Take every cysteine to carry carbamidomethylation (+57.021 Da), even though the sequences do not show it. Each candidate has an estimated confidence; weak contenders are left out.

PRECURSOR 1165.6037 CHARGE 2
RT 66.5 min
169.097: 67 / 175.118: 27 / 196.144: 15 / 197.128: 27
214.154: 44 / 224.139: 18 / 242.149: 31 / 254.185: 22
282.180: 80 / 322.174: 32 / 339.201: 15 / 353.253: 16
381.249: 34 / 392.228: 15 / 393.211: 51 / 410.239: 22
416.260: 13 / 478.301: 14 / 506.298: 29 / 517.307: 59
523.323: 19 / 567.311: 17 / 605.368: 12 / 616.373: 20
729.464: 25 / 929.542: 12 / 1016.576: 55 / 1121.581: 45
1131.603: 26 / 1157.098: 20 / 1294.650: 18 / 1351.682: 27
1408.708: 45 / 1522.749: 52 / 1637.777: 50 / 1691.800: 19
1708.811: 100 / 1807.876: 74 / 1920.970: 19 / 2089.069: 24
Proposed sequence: QLPAIVADNGGYDSAELVTQLR
Confidence in the match: 99%
Other contenders: none in contention
PTMs: none | Molecular formula: C101H164N28O35 | Explained intensity: 89% | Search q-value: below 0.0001 | Protein's organism: Phaeodactylum tricornutum | Observed mass: 2329.193 Da
Fragment annotation:
169.097: 67 "internal PA" / 175.118: 27 "y1" / 196.144: 15 "none" / 197.128: 27 "none"
214.154: 44 "a2" / 224.139: 18 "b2-H2O" / 242.149: 31 "b2" / 254.185: 22 "none"
282.180: 80 "internal LPA" / 322.174: 32 "b3-NH3" / 339.201: 15 "b3" / 353.253: 16 "none"
381.249: 34 "internal PAIV" / 392.228: 15 "b4-H2O" / 393.211: 51 "b4-NH3" / 410.239: 22 "b4"
416.260: 13 "y3" / 478.301: 14 "none" / 506.298: 29 "b5-NH3" / 517.307: 59 "y4"
523.323: 19 "b5" / 567.311: 17 "internal PAIVAD" / 605.368: 12 "b6-NH3" / 616.373: 20 "y5"
729.464: 25 "y6" / 929.542: 12 "y8" / 1016.576: 55 "y9" / 1121.581: 45 "none"
1131.603: 26 "y10" / 1157.098: 20 "precursor-NH3^2" / 1294.650: 18 "y11" / 1351.682: 27 "y12"
1408.708: 45 "y13" / 1522.749: 52 "y14" / 1637.777: 50 "y15" / 1691.800: 19 "y16-NH3"
1708.811: 100 "y16" / 1807.876: 74 "y17" / 1920.970: 19 "y18" / 2089.069: 24 "y20"

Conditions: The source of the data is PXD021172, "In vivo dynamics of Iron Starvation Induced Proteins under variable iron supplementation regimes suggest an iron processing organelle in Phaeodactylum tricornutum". The biological material was derived from Phaeodactylum tricornutum. The peptides result from digestion with trypsin. Recorded on Q Exactive Plus.